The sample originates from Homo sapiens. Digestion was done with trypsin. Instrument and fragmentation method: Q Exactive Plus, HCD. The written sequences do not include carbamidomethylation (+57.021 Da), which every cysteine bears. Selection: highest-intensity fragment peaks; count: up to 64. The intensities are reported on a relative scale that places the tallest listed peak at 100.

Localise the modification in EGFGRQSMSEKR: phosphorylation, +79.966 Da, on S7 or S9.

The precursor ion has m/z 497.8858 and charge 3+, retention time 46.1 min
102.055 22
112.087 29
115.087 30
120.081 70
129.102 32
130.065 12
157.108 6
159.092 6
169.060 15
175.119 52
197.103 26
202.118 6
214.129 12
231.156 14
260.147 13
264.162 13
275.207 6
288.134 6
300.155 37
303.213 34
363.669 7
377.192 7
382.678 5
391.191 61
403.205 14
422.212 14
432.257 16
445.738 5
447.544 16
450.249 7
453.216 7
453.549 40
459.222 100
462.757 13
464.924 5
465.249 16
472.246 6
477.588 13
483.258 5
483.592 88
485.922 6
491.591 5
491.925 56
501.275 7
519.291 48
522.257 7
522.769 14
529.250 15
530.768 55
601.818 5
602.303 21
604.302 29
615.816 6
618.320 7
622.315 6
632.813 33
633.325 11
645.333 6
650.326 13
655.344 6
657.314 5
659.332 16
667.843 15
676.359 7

The fragment evidence, y4++ at 260.147, y4 at 519.291 and y5 at 650.326, agrees with S7 but not with S9. The modification sits at S7, so the peptide is EGFGRQS(ph)MSEKR.

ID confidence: 0.99
Explained peaks:
120.08  F immonium
530.77  y9-H3PO4++
175.12  y1
519.29  y4
303.21  y2
632.81  y11-H3PO4++
604.30  y10-H3PO4++
112.09  R-NH3 immonium
102.06  a1
432.26  y3
169.06  b2-H2O
529.25  b5-H2O
260.15  y4++
650.33  y5
501.28  y4-H2O
157.11  y1-H2O
657.31  b6-H2O